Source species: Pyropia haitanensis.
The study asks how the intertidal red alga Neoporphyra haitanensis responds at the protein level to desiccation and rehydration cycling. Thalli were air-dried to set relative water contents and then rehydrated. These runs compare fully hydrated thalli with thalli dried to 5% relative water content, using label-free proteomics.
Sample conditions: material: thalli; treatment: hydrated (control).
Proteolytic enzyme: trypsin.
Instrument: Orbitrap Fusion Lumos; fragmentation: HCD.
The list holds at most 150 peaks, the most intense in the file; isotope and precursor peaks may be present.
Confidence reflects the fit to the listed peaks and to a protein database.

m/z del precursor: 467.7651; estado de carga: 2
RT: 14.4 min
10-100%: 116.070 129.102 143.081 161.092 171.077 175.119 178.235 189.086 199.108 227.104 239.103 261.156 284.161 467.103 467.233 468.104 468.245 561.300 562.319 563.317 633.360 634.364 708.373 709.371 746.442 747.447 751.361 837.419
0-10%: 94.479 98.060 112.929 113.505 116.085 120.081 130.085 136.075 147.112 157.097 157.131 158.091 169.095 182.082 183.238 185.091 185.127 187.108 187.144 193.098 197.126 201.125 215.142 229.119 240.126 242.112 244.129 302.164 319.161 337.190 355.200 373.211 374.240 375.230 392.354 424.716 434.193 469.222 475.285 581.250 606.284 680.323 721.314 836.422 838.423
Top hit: STLASTLNK, confident, 99%
Elemental formula: C39H71N11O15; Theoretical neutral mass: 933.5131 Da; Share of listed intensity explained: 36%; Bond coverage: 7 of 8; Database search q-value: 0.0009; Protein: Thioredoxin (trxA, P50254); Neutral mass: 933.516 Da; Order not fixed by the main ion series: S1-T2
Ion assignments:
y1 147.112
y2 261.156
y3 374.240
y4 475.285
y5 562.319
y6 633.360
y7 746.442
b2 189.086
b4 373.211
b6 561.300
y1-H2O 129.102
y1-NH3 130.085
y2-NH3 244.129
b2-H2O 171.077
b3-H2O 284.161
b4-H2O 355.200
a2 161.092
internal-LA 185.127
y6 isotope 634.364
y7 isotope 747.447